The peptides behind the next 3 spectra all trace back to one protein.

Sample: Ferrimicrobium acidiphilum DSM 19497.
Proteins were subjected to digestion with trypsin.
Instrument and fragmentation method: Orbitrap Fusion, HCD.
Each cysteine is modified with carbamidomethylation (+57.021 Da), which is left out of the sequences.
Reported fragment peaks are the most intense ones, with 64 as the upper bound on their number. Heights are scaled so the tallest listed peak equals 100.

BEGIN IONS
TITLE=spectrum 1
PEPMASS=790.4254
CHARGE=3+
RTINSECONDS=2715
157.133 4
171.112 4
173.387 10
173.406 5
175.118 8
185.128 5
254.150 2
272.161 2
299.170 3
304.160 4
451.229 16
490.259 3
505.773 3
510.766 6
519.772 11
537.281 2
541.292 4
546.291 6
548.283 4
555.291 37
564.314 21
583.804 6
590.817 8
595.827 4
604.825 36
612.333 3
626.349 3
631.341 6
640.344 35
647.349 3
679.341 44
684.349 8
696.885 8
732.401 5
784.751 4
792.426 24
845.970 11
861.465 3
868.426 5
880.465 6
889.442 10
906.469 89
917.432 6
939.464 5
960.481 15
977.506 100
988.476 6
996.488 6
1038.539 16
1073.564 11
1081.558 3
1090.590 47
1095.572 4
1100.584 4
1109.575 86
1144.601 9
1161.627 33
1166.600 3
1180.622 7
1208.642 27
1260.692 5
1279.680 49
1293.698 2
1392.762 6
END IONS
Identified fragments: 175.118 = y1, 304.160 = y2, 451.229 = y3, 564.314 = y4, 679.341 = y5, 792.426 = y6, 906.469 = y7, 977.506 = y8, 1090.590 = y9, 1161.627 = y10, 1260.692 = y11, 171.112 = b2, 272.161 = b3, 684.349 = b7, 880.465 = b9, 1038.539 = b11, 519.772 = b11^2+, 1109.575 = b12, 555.291 = b12^2+, 1208.642 = b13, 604.825 = b13^2+, 1279.680 = b14, 640.344 = b14^2+, 1392.762 = b15, 696.885 = b15^2+, 732.401 = b16^2+, 845.970 = b18^2+, 889.442 = y7-NH3, 960.481 = y8-NH3, 1073.564 = y9-NH3, 537.281 = y9-NH3^2+, 1144.601 = y10-NH3, 254.150 = b3-H2O, 510.766 = b11-H2O^2+, 546.291 = b12-H2O^2+, 631.341 = b14-H2O^2+, 784.751 = precursor-NH3^3+, 157.133 = internal-AL-CO, 185.128 = internal-AL, 299.170 = internal-LAN
First choice: GITFAGHPVSAAVALANLDIFER
Probability correct: 99%

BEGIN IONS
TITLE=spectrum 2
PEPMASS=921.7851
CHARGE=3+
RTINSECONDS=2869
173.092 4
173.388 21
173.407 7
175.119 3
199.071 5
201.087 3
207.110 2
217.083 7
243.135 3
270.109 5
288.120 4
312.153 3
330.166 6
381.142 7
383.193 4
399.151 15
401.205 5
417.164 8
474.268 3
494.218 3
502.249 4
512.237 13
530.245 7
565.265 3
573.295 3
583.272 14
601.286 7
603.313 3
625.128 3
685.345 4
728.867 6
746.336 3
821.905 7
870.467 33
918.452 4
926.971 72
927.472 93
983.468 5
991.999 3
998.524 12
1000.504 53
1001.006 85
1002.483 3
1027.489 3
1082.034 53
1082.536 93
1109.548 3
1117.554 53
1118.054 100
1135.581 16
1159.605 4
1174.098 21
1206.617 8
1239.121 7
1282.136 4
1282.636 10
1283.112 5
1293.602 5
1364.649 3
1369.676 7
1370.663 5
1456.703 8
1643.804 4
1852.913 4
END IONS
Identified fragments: 175.119 = y1, 474.268 = y4, 603.313 = y5, 870.467 = y8, 998.524 = y9, 1135.581 = y10, 1206.617 = y11, 1369.676 = y12, 685.345 = y12^2+, 1456.703 = y13, 728.867 = y13^2+, 821.905 = y14^2+, 1852.913 = y16, 926.971 = y16^2+, 1000.504 = y17^2+, 1082.034 = y18^2+, 1117.554 = y19^2+, 1174.098 = y20^2+, 1282.136 = y22^2+, 201.087 = b2, 288.120 = b3, 417.164 = b4, 530.245 = b5, 601.286 = b6, 918.452 = y16-NH3^2+, 991.999 = y17-NH3^2+, 270.109 = b3-H2O, 399.151 = b4-H2O, 512.237 = b5-H2O, 583.272 = b6-H2O, 746.336 = b7-H2O, 173.092 = a2, 502.249 = a5, 199.071 = internal-SE-H2O, 217.083 = internal-SE, 243.135 = internal-EL, 312.153 = internal-SEL-H2O, 330.166 = internal-SEL, 401.205 = internal-ASEL, 927.472 = y16^2+ 13C, 1001.006 = y17^2+ 13C, 1082.536 = y18^2+ 13C, 1118.054 = y19^2+ 13C, 1282.636 = y22^2+ 13C
First choice: Q(+0.98)ASELAYFPLWSYAHQPAVELADR
Probability correct: 99%

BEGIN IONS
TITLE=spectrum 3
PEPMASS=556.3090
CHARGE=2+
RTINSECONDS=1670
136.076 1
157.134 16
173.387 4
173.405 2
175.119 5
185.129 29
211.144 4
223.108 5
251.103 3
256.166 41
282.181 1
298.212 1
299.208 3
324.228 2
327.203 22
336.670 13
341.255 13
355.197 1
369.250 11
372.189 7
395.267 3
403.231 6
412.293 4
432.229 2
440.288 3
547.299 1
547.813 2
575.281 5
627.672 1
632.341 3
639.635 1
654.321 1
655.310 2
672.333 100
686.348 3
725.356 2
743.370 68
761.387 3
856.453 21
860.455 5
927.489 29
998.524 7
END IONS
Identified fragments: 175.119 = y1, 403.231 = y3, 575.281 = y5, 672.333 = y6, 336.670 = y6^2+, 743.370 = y7, 372.189 = y7^2+, 856.453 = y8, 927.489 = y9, 998.524 = y10, 185.129 = b2, 256.166 = b3, 369.250 = b4, 440.288 = b5, 654.321 = y6-H2O, 655.310 = y6-NH3, 725.356 = y7-H2O, 157.134 = a2, 341.255 = a4, 412.293 = a5, 547.299 = precursor-H2O^2+, 282.181 = internal-IAP, 327.203 = internal-AAIA
First choice: LAAIAPGDIN(+0.98)R
Probability correct: 98%

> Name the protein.
L-lysine--8-amino-7-oxononanoate transaminase (bioK1, A0A0D8FYE0).

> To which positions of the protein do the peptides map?
QASELAYFPLWSYAHQPAVELADR (74-97), LAAIAPGDINR (98-108), GITFAGHPVSAAVALANLDIFER (315-337).

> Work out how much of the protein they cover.
13% coverage, from 58 of 453 residues.